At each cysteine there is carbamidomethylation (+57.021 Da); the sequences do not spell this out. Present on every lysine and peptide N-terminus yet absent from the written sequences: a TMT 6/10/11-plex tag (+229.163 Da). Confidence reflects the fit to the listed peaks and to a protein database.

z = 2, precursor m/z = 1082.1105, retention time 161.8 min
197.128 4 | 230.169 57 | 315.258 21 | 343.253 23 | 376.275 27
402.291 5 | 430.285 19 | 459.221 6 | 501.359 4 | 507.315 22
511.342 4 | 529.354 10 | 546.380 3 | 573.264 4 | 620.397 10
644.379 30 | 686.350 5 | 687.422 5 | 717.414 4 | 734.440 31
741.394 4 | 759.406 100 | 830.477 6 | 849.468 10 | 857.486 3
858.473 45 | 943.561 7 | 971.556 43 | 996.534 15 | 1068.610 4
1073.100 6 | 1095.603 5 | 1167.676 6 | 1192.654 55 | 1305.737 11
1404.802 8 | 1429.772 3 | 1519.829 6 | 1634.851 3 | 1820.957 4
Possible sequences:
* ISVDDVLPVFDNLMK - very strong
Modifications: only the fixed ones
Error: +0.1 ppm
Matched intensity: 98%
Bonds covered: 14 of 14
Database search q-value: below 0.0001
Measured neutral mass: 2162.206 Da
Fragment ions: 759.406 [b5], 230.169 [intact tag], 1192.654 [y8], 858.473 [b6], 971.556 [b7], 734.440 [y4], 644.379 [b4], 376.275 [y1], 343.253 [b1], 507.315 [y2], 315.258 [a1], 430.285 [b2], 996.534 [y6], 1305.737 [y9], 849.468 [y5], 620.397 [y3], 529.354 [b3], 1404.802 [y10], 943.561 [a7], 1519.829 [y11], 830.477 [a6], 1073.100 [precursor-H2O²⁺], 459.221 [int PVFD], 1167.676 [b9], 686.350 [int PVFDNL], 1095.603 [y7], 402.291 [a2], 501.359 [a3], 1820.957 [y14], 717.414 [y4-NH3], 741.394 [b5-H2O], 573.264 [int PVFDN], 511.342 [b3-H2O], 1068.610 [b8], 197.128 [int PV], 1429.772 [b11], 1634.851 [y12]

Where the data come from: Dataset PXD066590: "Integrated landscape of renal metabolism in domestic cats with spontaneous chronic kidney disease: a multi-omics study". The sample is from Felis catus. Experimental condition: material: kidney cortex. Enzyme: trypsin. Recorded on Orbitrap Fusion Lumos.